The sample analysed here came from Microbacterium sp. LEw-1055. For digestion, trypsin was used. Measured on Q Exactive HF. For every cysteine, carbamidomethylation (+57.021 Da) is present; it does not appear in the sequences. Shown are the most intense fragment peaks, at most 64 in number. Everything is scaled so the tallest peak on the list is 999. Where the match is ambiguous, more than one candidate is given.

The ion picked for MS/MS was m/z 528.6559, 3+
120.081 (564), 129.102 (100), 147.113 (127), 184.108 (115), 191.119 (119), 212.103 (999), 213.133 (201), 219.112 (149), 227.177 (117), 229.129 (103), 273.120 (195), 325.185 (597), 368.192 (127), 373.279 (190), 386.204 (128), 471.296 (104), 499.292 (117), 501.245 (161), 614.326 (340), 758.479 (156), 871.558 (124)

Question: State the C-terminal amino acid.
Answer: Residue: lysine (K).

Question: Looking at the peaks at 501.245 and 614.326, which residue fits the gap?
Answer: Measured gap 113.081 versus residue mass 113.084: a match to leucine or isoleucine (L/I).

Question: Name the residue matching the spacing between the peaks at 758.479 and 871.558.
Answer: The match is leucine or isoleucine (L/I): gap 113.079, residue mass 113.084.

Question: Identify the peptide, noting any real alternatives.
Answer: FAAPNLVLGNTILLK
Chance of being right: 99%

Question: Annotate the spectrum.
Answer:
* 147.113 = y1
* 373.279 = y3
* 758.479 = y7
* 871.558 = y8
* 219.112 = b2
* 501.245 = b5
* 614.326 = b6
* 129.102 = y1-18
* 191.119 = a2
* 273.120 = int. GNT
* 325.185 = int. PNL
* 386.204 = int. LGNT
* 120.081 = immonium F

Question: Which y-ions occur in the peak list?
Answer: y1, y3, y7 and y8.

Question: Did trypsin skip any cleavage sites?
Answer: No.